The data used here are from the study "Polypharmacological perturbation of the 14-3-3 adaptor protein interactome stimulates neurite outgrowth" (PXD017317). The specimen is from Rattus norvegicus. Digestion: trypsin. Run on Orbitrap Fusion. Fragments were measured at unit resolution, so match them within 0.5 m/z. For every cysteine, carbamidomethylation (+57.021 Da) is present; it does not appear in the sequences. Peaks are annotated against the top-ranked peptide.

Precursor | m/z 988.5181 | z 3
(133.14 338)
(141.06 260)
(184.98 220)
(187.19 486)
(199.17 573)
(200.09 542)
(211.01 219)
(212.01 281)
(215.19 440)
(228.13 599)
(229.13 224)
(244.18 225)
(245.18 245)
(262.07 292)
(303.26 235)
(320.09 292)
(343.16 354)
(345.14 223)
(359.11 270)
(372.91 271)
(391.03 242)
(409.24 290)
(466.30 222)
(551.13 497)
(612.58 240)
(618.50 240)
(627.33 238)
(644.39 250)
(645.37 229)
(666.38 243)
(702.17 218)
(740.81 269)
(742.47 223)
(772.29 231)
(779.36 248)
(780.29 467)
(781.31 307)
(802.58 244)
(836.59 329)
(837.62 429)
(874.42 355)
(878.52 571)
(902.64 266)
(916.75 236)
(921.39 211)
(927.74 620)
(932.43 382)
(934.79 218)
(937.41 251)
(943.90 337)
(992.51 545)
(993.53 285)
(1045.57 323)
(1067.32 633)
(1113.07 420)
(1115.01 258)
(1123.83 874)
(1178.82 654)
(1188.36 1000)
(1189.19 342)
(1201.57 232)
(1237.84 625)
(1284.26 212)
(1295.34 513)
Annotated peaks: 303.26 y3, 921.39 y8, 992.51 y9, 1178.82 y11, 902.64 y16(2+), 1067.32 y19(2+), 1123.83 y20(2+), 1188.36 y21(2+), 1237.84 y22(2+), 1295.34 y23(2+), 228.13 b3, 932.43 b9, 780.29 b14(2+), 937.41 b17(2+), 993.53 y9 13C
Peptide call: VAGM[Oxidation]DVELTVEERNLLSVAYKN[Deamidated]VIGAR, probability 85%
Formula: C128H215N35O43S
Theoretical neutral mass: 2962.5434 Da
Matched intensity: 33%
Cleavages seen: 14 of 26